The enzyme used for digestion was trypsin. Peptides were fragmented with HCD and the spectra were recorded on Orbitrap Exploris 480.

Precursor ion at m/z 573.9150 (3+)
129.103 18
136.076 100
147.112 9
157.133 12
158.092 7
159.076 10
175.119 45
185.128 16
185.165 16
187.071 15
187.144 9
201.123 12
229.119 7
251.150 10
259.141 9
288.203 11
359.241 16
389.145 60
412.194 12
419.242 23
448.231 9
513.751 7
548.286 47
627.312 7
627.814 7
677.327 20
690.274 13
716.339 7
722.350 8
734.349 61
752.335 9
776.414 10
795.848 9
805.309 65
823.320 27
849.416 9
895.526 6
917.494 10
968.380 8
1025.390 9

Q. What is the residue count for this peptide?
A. Number of residues: 14.

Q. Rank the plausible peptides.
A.
- ESGRYDDYGEEMLR (0.99)

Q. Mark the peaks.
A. [(136.076, "imm Y"), (158.092, "y(1)-NH3"), (159.076, "internal GE-CO"), (175.119, "y(1)"), (187.071, "internal GE"), (288.203, "y(2)"), (412.194, "b(4)-H2O"), (419.242, "y(3)"), (548.286, "y(4)"), (677.327, "y(5)"), (716.339, "y(6)-H2O"), (734.349, "y(6)"), (752.335, "y(12) 2+"), (795.848, "y(13) 2+"), (805.309, "b(7)-H2O"), (823.320, "b(7)"), (968.380, "b(8)-H2O"), (1025.390, "b(9)-H2O")]

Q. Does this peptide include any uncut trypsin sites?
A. Yes: after R4 (1 in all).